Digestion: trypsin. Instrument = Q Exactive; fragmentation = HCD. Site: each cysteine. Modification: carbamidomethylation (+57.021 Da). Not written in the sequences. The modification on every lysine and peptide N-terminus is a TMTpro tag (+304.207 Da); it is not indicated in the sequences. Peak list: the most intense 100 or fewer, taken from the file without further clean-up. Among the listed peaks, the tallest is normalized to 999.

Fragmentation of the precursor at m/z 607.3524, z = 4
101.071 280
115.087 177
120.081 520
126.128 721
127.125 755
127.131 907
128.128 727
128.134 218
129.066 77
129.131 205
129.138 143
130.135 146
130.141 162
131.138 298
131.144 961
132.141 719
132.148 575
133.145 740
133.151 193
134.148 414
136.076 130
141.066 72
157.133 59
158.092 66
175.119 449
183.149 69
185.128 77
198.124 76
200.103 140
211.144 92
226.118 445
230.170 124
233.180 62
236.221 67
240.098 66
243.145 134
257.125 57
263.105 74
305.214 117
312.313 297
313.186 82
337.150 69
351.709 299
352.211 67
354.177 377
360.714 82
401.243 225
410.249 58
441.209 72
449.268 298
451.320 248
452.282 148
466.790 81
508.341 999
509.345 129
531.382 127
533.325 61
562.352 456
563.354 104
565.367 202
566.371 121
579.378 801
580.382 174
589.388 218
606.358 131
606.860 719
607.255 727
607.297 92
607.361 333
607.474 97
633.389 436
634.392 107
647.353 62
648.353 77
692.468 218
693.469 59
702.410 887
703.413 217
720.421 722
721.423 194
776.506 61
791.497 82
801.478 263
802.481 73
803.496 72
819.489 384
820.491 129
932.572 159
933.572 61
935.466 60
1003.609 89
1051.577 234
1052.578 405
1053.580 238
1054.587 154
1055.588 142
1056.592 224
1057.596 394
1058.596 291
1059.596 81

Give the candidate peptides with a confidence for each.
GSLASVLAQYSPQQLAGK
How sure: very high, 99%

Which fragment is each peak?
mz,ion
451.320,y1
508.341,y2
579.378,y3
692.468,y4
449.268,b2
562.352,b3
633.389,b4
720.421,b5
819.489,b6
932.572,b7
1003.609,b8
803.496,y5-NH3
702.410,b5-H2O
801.478,b6-H2O
791.497,a6
129.066,int AG
157.133,int LA-CO
185.128,int LA
198.124,int PQ-CO
200.103,int AQ
226.118,int PQ
257.125,int QQ
313.186,int LAQ
354.177,int PQQ
441.209,int SPQQ
101.071,immonium Q
136.076,immonium Y
305.214,tag ion
126.128,reporter
127.125,reporter
127.131,reporter
128.128,reporter
128.134,reporter
129.131,reporter
129.138,reporter
130.135,reporter
130.141,reporter
131.138,reporter
131.144,reporter
132.141,reporter
132.148,reporter
133.145,reporter
133.151,reporter
134.148,reporter
509.345,y2 isotope
563.354,b3 isotope
580.382,y3 isotope
634.392,b4 isotope
693.469,y4 isotope
703.413,b5-H2O isotope
721.423,b5 isotope
802.481,b6-H2O isotope
820.491,b6 isotope
933.572,b7 isotope

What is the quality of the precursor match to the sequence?
Calculation gives m/z 607.3529, hence an error of -0.9 ppm.

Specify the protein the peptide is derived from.
Hydroxymethylglutaryl-CoA synthase, cytoplasmic (HMGCS1, Q01581), residues 351 to 368.